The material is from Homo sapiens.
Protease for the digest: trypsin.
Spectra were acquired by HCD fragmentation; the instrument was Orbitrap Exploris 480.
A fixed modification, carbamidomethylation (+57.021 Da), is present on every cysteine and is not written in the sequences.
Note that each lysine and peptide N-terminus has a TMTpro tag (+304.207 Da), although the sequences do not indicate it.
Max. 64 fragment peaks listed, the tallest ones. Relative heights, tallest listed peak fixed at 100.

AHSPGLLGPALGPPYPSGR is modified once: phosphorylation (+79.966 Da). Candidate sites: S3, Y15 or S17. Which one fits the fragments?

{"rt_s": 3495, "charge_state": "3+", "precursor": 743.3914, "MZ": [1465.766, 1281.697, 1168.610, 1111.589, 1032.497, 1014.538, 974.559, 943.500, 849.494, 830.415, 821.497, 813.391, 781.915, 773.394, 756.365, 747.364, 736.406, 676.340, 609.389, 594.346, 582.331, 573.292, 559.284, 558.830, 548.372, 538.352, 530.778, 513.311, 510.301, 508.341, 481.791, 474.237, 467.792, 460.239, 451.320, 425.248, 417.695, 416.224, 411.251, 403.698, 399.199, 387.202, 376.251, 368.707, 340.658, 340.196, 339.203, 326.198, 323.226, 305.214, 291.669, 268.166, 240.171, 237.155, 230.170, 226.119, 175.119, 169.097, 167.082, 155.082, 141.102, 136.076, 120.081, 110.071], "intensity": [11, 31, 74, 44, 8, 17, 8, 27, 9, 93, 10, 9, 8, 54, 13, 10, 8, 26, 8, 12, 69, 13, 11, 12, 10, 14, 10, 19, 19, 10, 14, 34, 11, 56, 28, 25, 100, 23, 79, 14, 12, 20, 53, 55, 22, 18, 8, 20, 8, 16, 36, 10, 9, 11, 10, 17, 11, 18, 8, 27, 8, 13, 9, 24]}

site: S3 | peptide: AHS[+79.9663]PGLLGPALGPPYPSGR. Fits S3, not Y15: b5^2 at 417.695, y8 at 830.415 and y12 at 1168.610. The fragment evidence, b5^2 at 417.695, y8 at 830.415 and y12 at 1168.610, agrees with S3 but not with S17.

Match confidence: high
Annotated peaks: 110.071 (Imm-H); 136.076 (Imm-Y); 141.102 (internal-PA-28); 155.082 (internal-PG); 169.097 (internal-PA); 175.119 (y1); 226.119 (internal-GPA); 268.166 (internal-PGL); 291.669 (b3-98^2); 305.214 (tag ion); 339.203 (internal-LGPA); 340.196 (b4-98^2); 340.658 (b3^2); 368.707 (b5-98^2); 376.251 (b1); 387.202 (y7^2); 399.199 (y4-17); 416.224 (y4); 417.695 (b5^2); 425.248 (b6-98^2); 474.237 (b6^2); 481.791 (b7-98^2); 510.301 (b8-98^2); 513.311 (b2); 530.778 (b7^2); 558.830 (b9-98^2); 559.284 (b8^2); 582.331 (b3-98); 594.346 (b10-98^2); 676.340 (y6); 736.406 (b5-98); 756.365 (y7-17); 773.394 (y7); 813.391 (y8-17); 830.415 (y8); 849.494 (b6-98); 943.500 (y9); 1014.538 (y10); 1111.589 (y11); 1168.610 (y12); 1281.697 (y13)